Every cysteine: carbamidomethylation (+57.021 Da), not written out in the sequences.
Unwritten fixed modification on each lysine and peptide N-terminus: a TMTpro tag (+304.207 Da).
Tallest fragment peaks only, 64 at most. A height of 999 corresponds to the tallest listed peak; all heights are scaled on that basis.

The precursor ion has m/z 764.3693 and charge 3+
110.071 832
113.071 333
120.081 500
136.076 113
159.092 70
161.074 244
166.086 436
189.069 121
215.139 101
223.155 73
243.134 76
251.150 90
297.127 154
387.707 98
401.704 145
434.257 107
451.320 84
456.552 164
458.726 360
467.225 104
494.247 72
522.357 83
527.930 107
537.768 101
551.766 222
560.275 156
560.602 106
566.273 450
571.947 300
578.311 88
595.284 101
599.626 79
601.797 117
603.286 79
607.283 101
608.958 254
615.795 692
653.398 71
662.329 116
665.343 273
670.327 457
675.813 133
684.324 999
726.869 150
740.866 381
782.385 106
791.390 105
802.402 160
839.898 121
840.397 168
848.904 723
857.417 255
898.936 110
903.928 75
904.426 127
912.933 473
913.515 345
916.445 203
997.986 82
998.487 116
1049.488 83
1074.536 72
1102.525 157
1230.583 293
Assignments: 166.086 [y_1] | 297.127 [y_2] | 434.257 [b_1] | 578.311 [b_3] | 665.343 [b_4] | 802.402 [b_5] | 401.704 [b_5^2] | 916.445 [b_6] | 458.726 [b_6^2] | 1102.525 [b_7] | 551.766 [b_7^2] | 1230.583 [b_8] | 615.795 [b_8^2] | 684.324 [b_9^2] | 740.866 [b_10^2] | 791.390 [b_11^2] | 848.904 [b_12^2] | 912.933 [b_13^2] | 997.986 [b_15^2] | 607.283 [b_8-17^2] | 675.813 [b_9-17^2] | 782.385 [b_11-18^2] | 839.898 [b_12-18^2] | 840.397 [b_12-17^2] | 903.928 [b_13-18^2] | 904.426 [b_13-17^2] | 1074.536 [a_7] | 161.074 [internal GM-28] | 189.069 [internal GM] | 215.139 [internal IT] | 223.155 [internal HI-28] | 251.150 [internal HI] | 467.225 [internal HITD] | 110.071 [imm H] | 120.081 [imm F] | 159.092 [imm W] | 998.487 [b_15^2 isotope]
Candidate: EGSSHNWQHITDQIGMF
Reliability: high
Other possibilities: -
Mods: only the fixed ones; Error: +4.3 ppm; Explained intensity: 67%; Bond coverage: 14 of 16; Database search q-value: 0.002; Source protein: Aspartate aminotransferase, mitochondrial (Got2, P05202); Measured neutral mass: 2290.086 Da

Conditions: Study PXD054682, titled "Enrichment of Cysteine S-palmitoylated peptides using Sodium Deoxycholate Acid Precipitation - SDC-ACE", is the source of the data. Species listed for the study: Acyrthosiphon pisum and Mus musculus. Enzyme used for proteolysis: trypsin. Fragmentation used: HCD.